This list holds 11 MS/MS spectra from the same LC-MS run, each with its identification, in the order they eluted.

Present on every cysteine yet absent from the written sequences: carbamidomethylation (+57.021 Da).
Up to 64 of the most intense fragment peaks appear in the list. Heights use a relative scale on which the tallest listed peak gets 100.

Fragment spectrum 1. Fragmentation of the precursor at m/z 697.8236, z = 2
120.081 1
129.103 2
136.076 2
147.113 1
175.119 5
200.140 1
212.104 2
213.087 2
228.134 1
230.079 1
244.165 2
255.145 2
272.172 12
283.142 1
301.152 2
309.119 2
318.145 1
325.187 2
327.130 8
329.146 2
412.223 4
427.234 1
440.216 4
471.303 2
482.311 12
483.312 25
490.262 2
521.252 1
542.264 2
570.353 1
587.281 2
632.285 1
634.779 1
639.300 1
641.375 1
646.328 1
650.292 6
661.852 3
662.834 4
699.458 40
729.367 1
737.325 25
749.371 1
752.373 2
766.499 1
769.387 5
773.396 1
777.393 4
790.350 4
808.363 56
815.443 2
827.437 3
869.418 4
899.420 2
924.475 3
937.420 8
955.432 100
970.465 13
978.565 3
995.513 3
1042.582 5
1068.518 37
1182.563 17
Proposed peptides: {"DPNLFASCSLDR": 0.99}
Protein match: Beta'-coat protein (BN1205_062230, V5B518)
Protein positions: 155-166
Taxon: Toxoplasma gondii
Precursor neutral mass: 1393.633 Da
Peak annotations: [(120.081, "immonium F"), (175.119, "y1"), (200.140, "internal NL-CO"), (212.104, "internal PN"), (213.087, "b2"), (228.134, "internal NL"), (309.119, "b3-H2O"), (325.187, "internal PNL"), (327.130, "b3"), (412.223, "a4"), (440.216, "b4"), (490.262, "y4"), (587.281, "b5"), (632.285, "y5-H2O"), (650.292, "y5"), (737.325, "y6"), (790.350, "y7-H2O"), (808.363, "y7"), (937.420, "y8-H2O"), (955.432, "y8"), (1068.518, "y9"), (1182.563, "y10")]

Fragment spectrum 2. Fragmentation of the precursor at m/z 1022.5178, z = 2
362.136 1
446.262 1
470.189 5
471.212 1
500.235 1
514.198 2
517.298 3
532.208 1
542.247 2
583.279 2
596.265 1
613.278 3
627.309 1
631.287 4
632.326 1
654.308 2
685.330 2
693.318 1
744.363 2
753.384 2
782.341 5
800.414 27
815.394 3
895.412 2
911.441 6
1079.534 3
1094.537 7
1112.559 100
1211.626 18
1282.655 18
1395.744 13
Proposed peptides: {"MTESTVLAVPSQPADADLAK": 0.90}
Precursor neutral mass: 2043.021 Da
Peak annotations: [(362.136, "b3"), (446.262, "y4"), (470.189, "internal PADAD"), (517.298, "y5"), (532.208, "b5-H2O"), (596.265, "internal PSQPAD"), (632.326, "y6"), (744.363, "b7-H2O"), (800.414, "y8"), (815.394, "b8-H2O"), (911.441, "y9-NH3"), (1112.559, "y11"), (1211.626, "y12"), (1282.655, "y13"), (1395.744, "y14")]

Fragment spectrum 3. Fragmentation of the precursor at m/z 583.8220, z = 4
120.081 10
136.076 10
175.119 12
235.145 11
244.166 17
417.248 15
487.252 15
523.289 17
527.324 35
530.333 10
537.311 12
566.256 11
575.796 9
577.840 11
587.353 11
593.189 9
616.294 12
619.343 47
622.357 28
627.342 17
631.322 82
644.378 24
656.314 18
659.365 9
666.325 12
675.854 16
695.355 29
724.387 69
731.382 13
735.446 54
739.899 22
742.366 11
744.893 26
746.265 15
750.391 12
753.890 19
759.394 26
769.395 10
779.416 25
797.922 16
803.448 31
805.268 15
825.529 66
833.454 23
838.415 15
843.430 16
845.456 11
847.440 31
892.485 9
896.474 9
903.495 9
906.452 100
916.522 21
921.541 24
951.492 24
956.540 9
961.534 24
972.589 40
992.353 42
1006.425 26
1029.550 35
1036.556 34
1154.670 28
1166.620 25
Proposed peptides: {"LEQHSAILHHPGSVWIPSVPK": 0.90}
Protein match: Uncharacterized protein (BN1205_003050, V4ZGE3)
Protein positions: 991-1011
Taxon: Toxoplasma gondii
Precursor neutral mass: 2331.259 Da
Peak annotations: [(244.166, "y2"), (523.289, "y19++++"), (527.324, "y5"), (666.325, "b6"), (695.355, "b13-H2O++"), (744.893, "b14-H2O++"), (753.890, "b14++"), (779.416, "b7"), (838.415, "b15-NH3++"), (892.485, "b8"), (1029.550, "b9"), (1036.556, "b19-NH3++"), (1166.620, "b10")]

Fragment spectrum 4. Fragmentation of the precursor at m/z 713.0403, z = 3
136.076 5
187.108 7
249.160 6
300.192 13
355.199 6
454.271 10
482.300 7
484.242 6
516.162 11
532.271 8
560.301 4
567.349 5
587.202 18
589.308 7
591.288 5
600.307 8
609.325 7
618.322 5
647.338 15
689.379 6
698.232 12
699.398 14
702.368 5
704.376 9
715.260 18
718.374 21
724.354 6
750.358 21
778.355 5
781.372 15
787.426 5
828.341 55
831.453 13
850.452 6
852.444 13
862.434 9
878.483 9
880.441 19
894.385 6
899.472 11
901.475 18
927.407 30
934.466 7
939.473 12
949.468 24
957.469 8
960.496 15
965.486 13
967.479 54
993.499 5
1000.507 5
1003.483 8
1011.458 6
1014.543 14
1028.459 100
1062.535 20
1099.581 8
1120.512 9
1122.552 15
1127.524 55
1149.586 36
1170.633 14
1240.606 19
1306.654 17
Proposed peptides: {"RPPVCGGGVSPLELASAAAEAK": 0.90}
Protein match: Uncharacterized protein (BN1205_067710, V4ZBH1)
Protein positions: 2299-2320
Taxon: Toxoplasma gondii
Precursor neutral mass: 2136.099 Da
Peak annotations: [(484.242, "b10++"), (560.301, "y6"), (589.308, "b12++"), (647.338, "y7"), (718.374, "y8"), (724.354, "b7"), (781.372, "b8"), (831.453, "y9"), (852.444, "a9"), (862.434, "b9-H2O"), (880.441, "b9"), (949.468, "b10-H2O"), (960.496, "y10"), (967.479, "b10"), (1170.633, "y12"), (1306.654, "b13")]

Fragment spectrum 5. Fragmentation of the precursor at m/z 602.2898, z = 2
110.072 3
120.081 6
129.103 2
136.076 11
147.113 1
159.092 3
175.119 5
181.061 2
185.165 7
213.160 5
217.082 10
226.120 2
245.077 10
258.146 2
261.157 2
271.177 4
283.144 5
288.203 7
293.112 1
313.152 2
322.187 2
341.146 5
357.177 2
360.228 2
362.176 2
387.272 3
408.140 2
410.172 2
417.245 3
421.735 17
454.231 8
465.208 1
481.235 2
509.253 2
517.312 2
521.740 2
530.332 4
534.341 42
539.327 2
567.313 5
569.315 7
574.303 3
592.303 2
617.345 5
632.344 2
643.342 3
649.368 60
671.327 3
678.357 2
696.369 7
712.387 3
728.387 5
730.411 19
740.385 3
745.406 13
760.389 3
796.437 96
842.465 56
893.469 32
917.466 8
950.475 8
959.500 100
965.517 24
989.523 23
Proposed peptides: {"DEYFDFVIR": 0.99}
Protein match: Transmembrane protein (TGRH88_059290, A0A7J6JVD0)
Protein positions: 219-227
Taxon: Toxoplasma gondii
Precursor neutral mass: 1202.565 Da
Peak annotations: [(120.081, "immonium F"), (136.076, "immonium Y"), (175.119, "y1"), (185.165, "internal VI-CO"), (213.160, "internal VI"), (217.082, "a2"), (245.077, "b2"), (271.177, "y2-NH3"), (288.203, "y2"), (293.112, "internal EY"), (360.228, "internal FVI"), (387.272, "y3"), (408.140, "b3"), (410.172, "internal FDF"), (517.312, "y4-NH3"), (534.341, "y4"), (632.344, "y5-NH3"), (649.368, "y5"), (796.437, "y6"), (959.500, "y7")]
Probable second peptide in the scan: AAVPSGASTGIYEALELR (3+, m/z 602.32): y3 417.245, y4 530.332, y6 730.411, y7 893.469

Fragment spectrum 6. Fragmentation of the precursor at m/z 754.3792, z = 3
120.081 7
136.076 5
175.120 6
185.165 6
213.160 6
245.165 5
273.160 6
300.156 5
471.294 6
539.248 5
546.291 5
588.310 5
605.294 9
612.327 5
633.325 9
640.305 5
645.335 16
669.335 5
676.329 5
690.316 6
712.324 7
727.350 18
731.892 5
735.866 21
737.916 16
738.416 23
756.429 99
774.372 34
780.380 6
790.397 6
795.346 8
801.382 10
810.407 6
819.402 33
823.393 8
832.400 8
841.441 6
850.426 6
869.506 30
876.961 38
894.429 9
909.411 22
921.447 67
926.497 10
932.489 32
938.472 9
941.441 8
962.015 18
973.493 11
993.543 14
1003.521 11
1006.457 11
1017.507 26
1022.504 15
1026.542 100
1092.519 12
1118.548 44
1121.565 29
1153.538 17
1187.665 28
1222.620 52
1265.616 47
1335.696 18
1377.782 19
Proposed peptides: {"QTIGM[+15.9949]EHLITSLFEENNLR": 0.90}
Precursor neutral mass: 2260.116 Da
Peak annotations: [(120.081, "immonium F"), (175.120, "y1"), (645.335, "y5"), (735.866, "b13-NH3++"), (774.372, "y6"), (795.346, "b7-H2O"), (909.411, "b8-NH3"), (921.447, "y7"), (1017.507, "y8-NH3"), (1022.504, "b9-NH3"), (1121.565, "y9"), (1222.620, "y10"), (1335.696, "y11")]

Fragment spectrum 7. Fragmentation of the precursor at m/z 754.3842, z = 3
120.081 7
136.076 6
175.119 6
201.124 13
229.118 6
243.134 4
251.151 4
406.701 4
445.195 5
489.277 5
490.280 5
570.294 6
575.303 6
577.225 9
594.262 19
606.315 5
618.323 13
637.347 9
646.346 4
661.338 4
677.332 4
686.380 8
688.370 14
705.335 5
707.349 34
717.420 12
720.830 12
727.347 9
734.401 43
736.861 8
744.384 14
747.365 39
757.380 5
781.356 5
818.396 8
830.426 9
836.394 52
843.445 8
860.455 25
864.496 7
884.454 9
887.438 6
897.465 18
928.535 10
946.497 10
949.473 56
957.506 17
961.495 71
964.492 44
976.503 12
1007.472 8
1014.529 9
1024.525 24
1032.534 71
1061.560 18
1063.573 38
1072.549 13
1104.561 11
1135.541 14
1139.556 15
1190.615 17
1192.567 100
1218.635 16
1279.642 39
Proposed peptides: {"NSVAQATASAAASVATIEEASGVR": 0.90}
Protein match: phosphatidate phosphatase (TGRH88_075080, A0A7J6K372)
Protein positions: 450-473
Taxon: Toxoplasma gondii
Precursor neutral mass: 2260.131 Da
Peak annotations: [(175.119, "y1"), (489.277, "y5"), (618.323, "y6"), (747.365, "y7"), (860.455, "y8"), (961.495, "y9"), (1014.529, "y10-H2O"), (1032.534, "y10"), (1218.635, "y12")]

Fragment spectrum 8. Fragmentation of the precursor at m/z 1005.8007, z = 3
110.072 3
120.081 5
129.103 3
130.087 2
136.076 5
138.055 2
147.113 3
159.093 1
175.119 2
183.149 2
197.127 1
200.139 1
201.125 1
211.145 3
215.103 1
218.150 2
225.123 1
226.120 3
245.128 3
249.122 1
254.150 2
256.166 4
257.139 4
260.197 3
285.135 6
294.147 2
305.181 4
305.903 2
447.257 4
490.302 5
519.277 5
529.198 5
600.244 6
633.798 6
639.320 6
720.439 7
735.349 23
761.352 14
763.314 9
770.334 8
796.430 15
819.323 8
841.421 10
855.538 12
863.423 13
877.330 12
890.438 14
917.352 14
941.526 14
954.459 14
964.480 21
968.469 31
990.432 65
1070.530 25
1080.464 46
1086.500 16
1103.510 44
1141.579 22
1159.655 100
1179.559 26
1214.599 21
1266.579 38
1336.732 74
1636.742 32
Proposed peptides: {"HFEDAYNLLYILCGEDHDYTVAAGTK": 0.90}
Protein match: Apical complex lysine methyltransferase (BN1205_038210, B9Q0K5)
Protein positions: 673-698
Taxon: Toxoplasma gondii
Precursor neutral mass: 3014.380 Da
Peak annotations: [(110.072, "immonium H"), (120.081, "immonium F"), (129.103, "y1-H2O"), (130.087, "y1-NH3"), (136.076, "immonium Y"), (147.113, "y1"), (257.139, "a2"), (285.135, "b2"), (305.181, "y3"), (447.257, "y5"), (529.198, "b4"), (600.244, "b5"), (633.798, "b10++"), (763.314, "b6"), (990.432, "b8"), (1086.500, "b9-NH3"), (1103.510, "b9"), (1266.579, "b10"), (1636.742, "y15")]

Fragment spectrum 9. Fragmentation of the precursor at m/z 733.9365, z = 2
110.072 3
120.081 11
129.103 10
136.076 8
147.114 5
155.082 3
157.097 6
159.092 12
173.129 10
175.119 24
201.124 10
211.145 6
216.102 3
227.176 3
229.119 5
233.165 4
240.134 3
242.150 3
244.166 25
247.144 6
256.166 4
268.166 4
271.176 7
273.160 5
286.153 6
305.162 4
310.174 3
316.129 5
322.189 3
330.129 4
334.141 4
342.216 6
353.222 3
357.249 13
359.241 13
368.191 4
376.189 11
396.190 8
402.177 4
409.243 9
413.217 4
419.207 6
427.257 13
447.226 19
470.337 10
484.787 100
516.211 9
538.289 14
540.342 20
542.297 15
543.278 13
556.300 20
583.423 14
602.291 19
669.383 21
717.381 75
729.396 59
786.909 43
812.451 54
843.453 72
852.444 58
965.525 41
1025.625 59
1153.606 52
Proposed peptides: {"GVVWEEAIILLPK": 0.90}
Precursor neutral mass: 1465.858 Da
Peak annotations: [(129.103, "a2"), (147.114, "y1"), (157.097, "b2"), (159.092, "immonium W"), (244.166, "y2"), (256.166, "b3"), (357.249, "y3"), (470.337, "y4"), (583.423, "y5"), (1025.625, "y9")]

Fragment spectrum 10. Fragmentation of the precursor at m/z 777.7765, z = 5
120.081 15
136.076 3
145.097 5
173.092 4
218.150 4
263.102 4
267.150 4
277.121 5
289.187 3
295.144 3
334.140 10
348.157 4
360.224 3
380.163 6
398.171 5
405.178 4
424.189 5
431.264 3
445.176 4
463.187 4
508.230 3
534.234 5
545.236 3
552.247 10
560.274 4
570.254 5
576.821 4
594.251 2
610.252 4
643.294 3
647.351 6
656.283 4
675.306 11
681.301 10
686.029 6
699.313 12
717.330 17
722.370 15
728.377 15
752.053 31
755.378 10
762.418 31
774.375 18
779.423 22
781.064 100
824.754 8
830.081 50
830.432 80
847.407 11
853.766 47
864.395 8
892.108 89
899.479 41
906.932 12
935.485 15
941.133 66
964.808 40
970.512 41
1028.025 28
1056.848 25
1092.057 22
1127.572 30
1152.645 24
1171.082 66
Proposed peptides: {"TAFSYFFEAFDAFSAQDAAHHSQRPPSAAGAAVAAAAK": 0.99}
Protein match: PCI domain-containing protein (BN1205_068740, B9PN16)
Protein positions: 265-302
Taxon: Toxoplasma gondii
Precursor neutral mass: 3883.846 Da
Peak annotations: [(120.081, "immonium F"), (136.076, "immonium Y"), (145.097, "y3++"), (173.092, "b2"), (218.150, "y2"), (263.102, "internal FD"), (267.150, "internal FF-CO"), (277.121, "internal FE"), (289.187, "y3"), (295.144, "internal FF"), (334.140, "internal AFD"), (348.157, "internal FEA"), (360.224, "y4"), (380.163, "internal FSY-H2O"), (398.171, "internal FSY"), (405.178, "internal AFDA"), (424.189, "internal FFE"), (431.264, "y5"), (545.236, "internal FSYF"), (552.247, "b5-H2O"), (570.254, "b5"), (576.821, "y14++"), (647.351, "y21+++"), (699.313, "b6-H2O"), (717.330, "b6"), (728.377, "y23+++"), (752.053, "y24+++"), (762.418, "y17++"), (774.375, "p-NH3^5"), (781.064, "y25+++"), (830.081, "y26+++"), (853.766, "y27+++"), (864.395, "b7"), (892.108, "y28+++"), (899.479, "y19++"), (941.133, "y29+++"), (964.808, "y30+++"), (970.512, "y21++"), (1028.025, "y22++"), (1056.848, "y32+++"), (1092.057, "y23++"), (1127.572, "y24++"), (1152.645, "y14"), (1171.082, "y25++")]

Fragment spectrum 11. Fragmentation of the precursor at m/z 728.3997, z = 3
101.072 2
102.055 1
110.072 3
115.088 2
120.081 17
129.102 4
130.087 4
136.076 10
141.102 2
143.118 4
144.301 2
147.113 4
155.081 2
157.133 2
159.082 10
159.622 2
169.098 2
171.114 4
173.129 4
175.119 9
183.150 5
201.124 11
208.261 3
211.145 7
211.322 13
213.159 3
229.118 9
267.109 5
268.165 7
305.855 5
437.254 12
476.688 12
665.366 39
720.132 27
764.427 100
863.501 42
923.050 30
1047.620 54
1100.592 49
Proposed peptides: {"VEFPATLGTGYALVVLDVYR": 0.90}
Protein match: Inhibitor of cysteine protease 2 (BN1205_020190, B9PFS7)
Protein positions: 100-119
Taxon: Toxoplasma gondii
Precursor neutral mass: 2182.177 Da
Peak annotations: [(102.055, "immonium E"), (120.081, "immonium F"), (136.076, "immonium Y"), (141.102, "internal PA-CO"), (143.118, "internal LG-CO"), (169.098, "internal PA"), (171.114, "internal LG"), (175.119, "y1"), (201.124, "a2"), (213.159, "internal LV"), (229.118, "b2"), (437.254, "y3"), (665.366, "y5"), (764.427, "y6"), (863.501, "y7"), (1047.620, "y9")]

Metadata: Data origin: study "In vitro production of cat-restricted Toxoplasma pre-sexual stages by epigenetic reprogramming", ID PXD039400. Organisms in this study: Homo sapiens and Toxoplasma gondii RH. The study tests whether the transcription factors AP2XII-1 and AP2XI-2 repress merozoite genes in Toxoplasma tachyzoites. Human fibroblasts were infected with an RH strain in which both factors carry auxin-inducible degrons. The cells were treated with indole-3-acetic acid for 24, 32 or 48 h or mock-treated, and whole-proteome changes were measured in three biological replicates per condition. Digestion: trypsin. The instrument was Q Exactive HF.